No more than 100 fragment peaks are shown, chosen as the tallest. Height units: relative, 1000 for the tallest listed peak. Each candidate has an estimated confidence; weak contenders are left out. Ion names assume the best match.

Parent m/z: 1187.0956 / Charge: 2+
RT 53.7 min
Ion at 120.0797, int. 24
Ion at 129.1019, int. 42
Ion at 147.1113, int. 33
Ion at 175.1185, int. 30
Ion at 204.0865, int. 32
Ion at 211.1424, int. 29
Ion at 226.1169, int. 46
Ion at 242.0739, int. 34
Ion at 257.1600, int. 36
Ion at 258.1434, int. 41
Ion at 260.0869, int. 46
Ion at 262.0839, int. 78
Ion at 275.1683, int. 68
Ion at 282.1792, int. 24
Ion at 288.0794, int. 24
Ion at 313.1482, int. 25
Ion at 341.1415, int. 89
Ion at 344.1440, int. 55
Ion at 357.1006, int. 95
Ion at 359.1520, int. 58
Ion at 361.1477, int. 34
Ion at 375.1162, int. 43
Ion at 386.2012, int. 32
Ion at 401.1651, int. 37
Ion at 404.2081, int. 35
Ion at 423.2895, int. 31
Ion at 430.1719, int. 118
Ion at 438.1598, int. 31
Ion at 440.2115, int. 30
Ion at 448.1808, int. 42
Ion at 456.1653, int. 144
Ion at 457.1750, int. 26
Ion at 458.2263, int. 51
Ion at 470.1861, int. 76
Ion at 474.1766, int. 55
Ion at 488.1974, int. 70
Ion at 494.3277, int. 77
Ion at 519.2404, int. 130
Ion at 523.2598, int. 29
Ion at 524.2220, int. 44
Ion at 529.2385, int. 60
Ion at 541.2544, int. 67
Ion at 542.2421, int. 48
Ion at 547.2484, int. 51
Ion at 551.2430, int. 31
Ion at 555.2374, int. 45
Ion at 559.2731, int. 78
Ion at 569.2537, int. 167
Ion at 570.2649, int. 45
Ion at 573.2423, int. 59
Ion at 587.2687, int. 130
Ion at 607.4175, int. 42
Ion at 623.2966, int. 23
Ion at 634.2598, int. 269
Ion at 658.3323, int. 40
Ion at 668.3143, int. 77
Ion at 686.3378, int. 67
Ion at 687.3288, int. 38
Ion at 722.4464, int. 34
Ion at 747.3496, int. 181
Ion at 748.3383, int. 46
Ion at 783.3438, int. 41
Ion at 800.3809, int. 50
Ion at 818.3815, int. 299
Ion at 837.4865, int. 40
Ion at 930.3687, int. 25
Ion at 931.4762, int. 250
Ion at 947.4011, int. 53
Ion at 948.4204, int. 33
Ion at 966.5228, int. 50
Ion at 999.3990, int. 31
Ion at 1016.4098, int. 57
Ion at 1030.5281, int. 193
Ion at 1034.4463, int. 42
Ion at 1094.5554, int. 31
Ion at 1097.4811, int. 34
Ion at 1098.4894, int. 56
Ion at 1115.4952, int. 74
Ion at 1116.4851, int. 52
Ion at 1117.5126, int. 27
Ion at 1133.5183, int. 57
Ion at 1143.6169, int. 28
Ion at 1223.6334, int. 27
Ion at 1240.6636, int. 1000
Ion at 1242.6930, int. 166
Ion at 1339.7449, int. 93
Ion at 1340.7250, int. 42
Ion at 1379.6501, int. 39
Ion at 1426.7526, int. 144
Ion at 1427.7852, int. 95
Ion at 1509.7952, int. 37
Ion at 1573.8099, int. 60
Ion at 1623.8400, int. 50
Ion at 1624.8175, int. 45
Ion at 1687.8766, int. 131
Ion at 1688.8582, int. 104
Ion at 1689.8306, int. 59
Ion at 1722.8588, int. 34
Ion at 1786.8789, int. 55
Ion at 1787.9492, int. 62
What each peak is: y1 (147.1113) | y2 (275.1683) | y3 (404.2081) | y4 (519.2404) | y5 (634.2598) | y6 (747.3496) | y7 (818.3815) | y8 (931.4762) | y9 (1030.5281) | y10 (1143.6169) | y11 (1240.6636) | y12 (1339.7449) | y13 (1426.7526) | y14 (1573.8099) | y15 (1687.8766) | b3 (344.1440) | b4 (401.1651) | b5 (488.1974) | b6 (587.2687) | b7 (686.3378) | b8 (800.3809) | b9 (947.4011) | b10 (1034.4463) | b11 (1133.5183) | y1-H2O (129.1019) | y2-H2O (257.1600) | y2-NH3 (258.1434) | y3-H2O (386.2012) | y11-NH3 (1223.6334) | b5-H2O (470.1861) | b6-H2O (569.2537) | b7-H2O (668.3143) | b8-NH3 (783.3438) | b11-H2O (1115.4952) | b11-NH3 (1116.4851) | a6 (559.2731) | PI internal (211.1424) | DGS internal (260.0869) | NM(+15.99) internal (262.0839) | DDG internal (288.0794) | DGSV internal (359.1520) | DDGS internal (375.1162) | PIVLAI internal (607.4175)
First choice: LDDGSVVNM(+15.99)SVPIVLAIDDEQK (prob. 99%)
Elemental formula: C101H169N25O38S | Explained intensity: 61% | Backbone bonds with an ion: 19 of 21 | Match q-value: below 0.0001 | Observed mass: 2372.177 Da | Order not fixed by the main ion series: L1-D3

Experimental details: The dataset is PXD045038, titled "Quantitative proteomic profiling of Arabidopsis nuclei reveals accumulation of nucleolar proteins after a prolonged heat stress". Species: Arabidopsis thaliana. Sample details: strain: Col-0; material: seedling nuclei; time: 15-day-old seedlings; medium: MS medium with 1% sucrose; extract: nuclear protein extract. Protease used: trypsin. The peptides were measured on Q Exactive Plus.